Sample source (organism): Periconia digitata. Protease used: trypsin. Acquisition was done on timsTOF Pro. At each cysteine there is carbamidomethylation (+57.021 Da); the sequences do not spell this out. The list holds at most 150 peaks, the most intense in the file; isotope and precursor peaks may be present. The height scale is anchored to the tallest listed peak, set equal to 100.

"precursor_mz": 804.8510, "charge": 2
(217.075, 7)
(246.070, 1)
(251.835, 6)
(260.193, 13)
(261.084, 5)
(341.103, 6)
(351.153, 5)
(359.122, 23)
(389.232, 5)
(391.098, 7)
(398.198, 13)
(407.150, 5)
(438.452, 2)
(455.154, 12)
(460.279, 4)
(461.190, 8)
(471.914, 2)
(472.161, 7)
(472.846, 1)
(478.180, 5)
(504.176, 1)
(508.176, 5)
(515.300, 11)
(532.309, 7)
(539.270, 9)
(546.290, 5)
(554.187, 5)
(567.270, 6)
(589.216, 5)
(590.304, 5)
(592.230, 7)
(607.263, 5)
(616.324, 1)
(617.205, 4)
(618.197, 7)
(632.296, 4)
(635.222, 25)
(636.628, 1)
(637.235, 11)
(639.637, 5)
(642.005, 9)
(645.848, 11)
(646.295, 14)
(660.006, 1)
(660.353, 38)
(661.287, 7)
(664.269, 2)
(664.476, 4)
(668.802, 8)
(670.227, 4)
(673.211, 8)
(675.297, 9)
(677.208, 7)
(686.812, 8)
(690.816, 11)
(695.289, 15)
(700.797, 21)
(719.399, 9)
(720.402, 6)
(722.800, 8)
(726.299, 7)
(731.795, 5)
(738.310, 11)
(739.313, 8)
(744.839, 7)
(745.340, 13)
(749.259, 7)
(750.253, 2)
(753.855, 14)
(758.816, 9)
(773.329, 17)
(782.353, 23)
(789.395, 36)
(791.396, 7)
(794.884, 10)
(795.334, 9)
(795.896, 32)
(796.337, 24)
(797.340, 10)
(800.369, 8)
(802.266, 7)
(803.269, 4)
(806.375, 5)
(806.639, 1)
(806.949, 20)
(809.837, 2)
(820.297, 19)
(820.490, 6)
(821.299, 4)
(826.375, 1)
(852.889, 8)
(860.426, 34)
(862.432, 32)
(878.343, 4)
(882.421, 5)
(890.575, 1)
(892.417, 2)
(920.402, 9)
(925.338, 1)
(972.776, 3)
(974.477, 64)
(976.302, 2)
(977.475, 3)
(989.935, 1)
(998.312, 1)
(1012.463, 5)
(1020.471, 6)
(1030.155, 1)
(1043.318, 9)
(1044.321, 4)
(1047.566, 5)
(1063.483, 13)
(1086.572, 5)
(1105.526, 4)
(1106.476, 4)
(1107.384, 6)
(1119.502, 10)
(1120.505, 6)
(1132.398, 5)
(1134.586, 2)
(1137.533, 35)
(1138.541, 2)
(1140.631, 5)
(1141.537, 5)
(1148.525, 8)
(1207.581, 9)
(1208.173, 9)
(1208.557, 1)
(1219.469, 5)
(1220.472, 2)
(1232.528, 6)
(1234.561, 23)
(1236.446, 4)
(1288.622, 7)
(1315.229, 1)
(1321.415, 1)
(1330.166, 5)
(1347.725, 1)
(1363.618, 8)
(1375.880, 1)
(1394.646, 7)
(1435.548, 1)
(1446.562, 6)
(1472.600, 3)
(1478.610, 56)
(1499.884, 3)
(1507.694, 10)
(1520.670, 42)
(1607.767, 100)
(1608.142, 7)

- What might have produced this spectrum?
  [Acetyl]-ADENYNAEEAAELK [confident, 99%]

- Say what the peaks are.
  y2 (260.193) | y3 (389.232) | y4 (460.279) | y6 (660.353) | y7 (789.395) | y8 (860.426) | y9 (974.477) | y10 (1137.533) | y12^2 (690.816) | b4 (472.161) | b5 (635.222) | b6 (749.259) | b7 (820.297) | y10-H2O (1119.502) | y11-NH3 (1234.561) | y12-NH3 (1363.618) | y13-NH3 (1478.610) | b5-H2O (617.205) | b5-NH3 (618.197) | b10-NH3 (1132.398) | parent-NH3^2 (796.337) | int ENY (407.150) | b7 M+1 (821.299) | y10-H2O M+1 (1120.505) | y10 M+1 (1138.541)

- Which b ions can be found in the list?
  b4, b5, b6 and b7.

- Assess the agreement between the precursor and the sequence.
  Using the theoretical m/z of 804.8548, one obtains an error of -4.8 ppm.

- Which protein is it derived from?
  40S ribosomal protein S15 (PDIGIT_LOCUS2330, A0A9W4U4V6), residues 2 to 15.

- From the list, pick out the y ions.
  y2, y3, y4, y6, y7, y8, y9, y10 and y12.